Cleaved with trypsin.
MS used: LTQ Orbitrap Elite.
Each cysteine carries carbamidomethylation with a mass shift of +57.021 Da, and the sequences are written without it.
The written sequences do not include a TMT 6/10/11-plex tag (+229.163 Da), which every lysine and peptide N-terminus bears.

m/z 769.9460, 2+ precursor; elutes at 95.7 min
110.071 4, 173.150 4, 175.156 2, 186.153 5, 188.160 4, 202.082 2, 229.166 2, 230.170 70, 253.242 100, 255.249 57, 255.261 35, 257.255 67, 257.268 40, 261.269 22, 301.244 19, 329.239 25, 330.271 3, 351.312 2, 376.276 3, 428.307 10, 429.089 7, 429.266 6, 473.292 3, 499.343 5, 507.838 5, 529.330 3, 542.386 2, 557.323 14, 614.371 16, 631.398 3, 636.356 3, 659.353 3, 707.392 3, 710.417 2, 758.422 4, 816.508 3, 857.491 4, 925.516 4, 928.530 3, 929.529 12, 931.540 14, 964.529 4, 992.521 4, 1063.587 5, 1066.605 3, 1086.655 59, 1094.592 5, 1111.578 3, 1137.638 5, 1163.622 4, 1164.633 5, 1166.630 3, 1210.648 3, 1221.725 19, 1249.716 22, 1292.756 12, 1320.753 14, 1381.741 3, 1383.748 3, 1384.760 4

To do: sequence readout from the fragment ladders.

The precursor is at m/z 769.9460, its charge is 2+, and its neutral mass is 1537.877 Da.

y ions: C-terminus first, starting mass water plus a proton (19.018):
y(n) 925.516: +906.498 = a gap, left open
y(n) 1111.578: +186.062 = a gap that could be W, or A + D, or E + G
y(n) 1210.648: +99.070 = V
Spacing between the final y ion and MH+: 328.24 = V with the terminal +229.16

b series | from N-terminus | start H+ (1.007):
b1 329.239: +328.232 = V with the terminal +229.16
b2 428.307: +99.068 = V
b3 499.343: +71.036 = A
b4 614.371: +115.028 = D
b6 1086.655: +472.284 = a gap that could be D + K(+229.16)
b7 1249.716: +163.061 = Y
b8 1320.753: +71.037 = A
From: last b ion; to: whole peptide (MH+ - H2O); difference: 200.12 = a gap that could be L/I + S, or T + V

Partial sequence: VVAD[472.284 Da]YA[200.12 Da].

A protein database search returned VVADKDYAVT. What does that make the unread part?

472.284 = K[TMT6plex]D (calculated 472.285)
200.12 = VT (calculated 200.116)
Its calculated mass is 1537.876 Da, and the precursor gives 1537.877.

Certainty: confident
Fragment ions: 925.516 -> y6, 1111.578 -> y8, 1210.648 -> y9, 329.239 -> b1, 428.307 -> b2, 499.343 -> b3, 614.371 -> b4, 1086.655 -> b6, 1249.716 -> b7, 1320.753 -> b8, 710.417 -> b9 2+, 301.244 -> a1, 1221.725 -> a7, 1292.756 -> a8, 636.356 -> internal KDY, 659.353 -> internal ADKD, 707.392 -> internal KDYA, 230.170 -> tag ion